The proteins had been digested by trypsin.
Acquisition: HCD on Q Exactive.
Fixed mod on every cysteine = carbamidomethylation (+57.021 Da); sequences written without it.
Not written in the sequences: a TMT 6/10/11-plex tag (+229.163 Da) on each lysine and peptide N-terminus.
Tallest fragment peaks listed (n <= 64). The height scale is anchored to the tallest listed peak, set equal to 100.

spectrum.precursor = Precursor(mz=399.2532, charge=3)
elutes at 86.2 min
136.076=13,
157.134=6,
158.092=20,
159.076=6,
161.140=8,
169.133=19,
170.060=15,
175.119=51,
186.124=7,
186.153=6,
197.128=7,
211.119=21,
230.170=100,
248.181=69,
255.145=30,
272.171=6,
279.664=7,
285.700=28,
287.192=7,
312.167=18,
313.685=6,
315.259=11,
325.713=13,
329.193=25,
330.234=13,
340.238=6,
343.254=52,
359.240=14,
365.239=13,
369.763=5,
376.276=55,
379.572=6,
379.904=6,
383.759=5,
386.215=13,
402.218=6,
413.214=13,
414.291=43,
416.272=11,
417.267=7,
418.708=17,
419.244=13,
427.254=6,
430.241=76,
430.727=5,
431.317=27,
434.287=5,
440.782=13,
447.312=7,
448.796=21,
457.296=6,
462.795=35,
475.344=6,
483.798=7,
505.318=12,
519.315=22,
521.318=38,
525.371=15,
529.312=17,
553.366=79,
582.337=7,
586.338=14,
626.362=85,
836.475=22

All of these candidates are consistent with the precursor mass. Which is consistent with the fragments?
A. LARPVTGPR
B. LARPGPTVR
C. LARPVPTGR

A

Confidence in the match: 99%
Explained peaks: y1 175.12, y2 272.17, y3 329.19, y4 430.24, y5 529.31, y6 626.36, y6++ 313.69, y8++ 427.25, b1 343.25, b2 414.29, b3++ 285.70, b5++ 383.76, b6++ 434.29, b7++ 462.80, y1-NH3 158.09, y2-NH3 255.15, y3-NH3 312.17, y4-NH3 413.21, y8-NH3 836.48, b3-NH3 553.37, b4-NH3++ 325.71, a1 315.26, int TG 159.08, int PV-CO 169.13, int PV 197.13, cleaved tag 230.17